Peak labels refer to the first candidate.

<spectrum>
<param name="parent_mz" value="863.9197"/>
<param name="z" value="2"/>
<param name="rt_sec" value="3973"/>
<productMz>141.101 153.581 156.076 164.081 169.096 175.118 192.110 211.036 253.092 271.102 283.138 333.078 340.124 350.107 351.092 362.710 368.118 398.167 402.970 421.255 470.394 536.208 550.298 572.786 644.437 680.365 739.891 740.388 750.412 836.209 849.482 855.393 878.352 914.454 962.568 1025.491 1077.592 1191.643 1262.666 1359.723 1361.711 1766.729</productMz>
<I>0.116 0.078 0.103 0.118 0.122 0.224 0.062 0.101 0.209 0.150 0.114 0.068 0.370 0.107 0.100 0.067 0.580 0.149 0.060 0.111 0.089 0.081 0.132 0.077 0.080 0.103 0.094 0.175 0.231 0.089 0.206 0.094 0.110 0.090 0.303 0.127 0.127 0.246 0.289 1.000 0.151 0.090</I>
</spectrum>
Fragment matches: y1 +R = 175.12, y3 +FV = 421.26, y4 +E = 550.30, y6 +TV = 750.41, y7 +V = 849.48, y8 +I = 962.57, y9 +D = 1077.59, y10 +N = 1191.64, y11 +A = 1262.67, y12 +P = 1359.72, y12++ = 680.37, b3 +N[+0.9840]DH = 368.12, b5 +PA = 536.21, b8 +NDI = 878.35, y13-H2O++ = 739.89, y13-NH3++ = 740.39, b3-H2O = 350.11, b3-NH3 = 351.09, a3 = 340.12, PA-CO internal = 141.10, PA internal = 169.10, DH internal = 253.09, PAN internal = 283.14, PAND internal = 398.17
Peptide call: N[+0.9840]DHPANDIVTVEFVR
Posterior probability: 90%
Modified residues: deamidation on N1
Protein: Plastocyanin-like domain-containing protein (NITMOv2_3660, A0A0K2GHG0)
Protein positions: 918-932

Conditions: Species: Nitrospira moscoviensis. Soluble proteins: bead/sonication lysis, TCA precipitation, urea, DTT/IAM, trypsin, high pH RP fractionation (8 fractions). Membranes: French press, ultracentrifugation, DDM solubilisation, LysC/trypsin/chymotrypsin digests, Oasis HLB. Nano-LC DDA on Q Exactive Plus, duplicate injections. Experimental condition: run type: fraction series; strain: M-1; genome: NZ_CP011801.1; material: cells; medium: NOB mineral salts medium with nitrite; setting: membrane bioreactor, steady state; extract: soluble protein fraction, high pH reversed-phase fractionated; fraction: high pH fraction 3. The digestion used trypsin.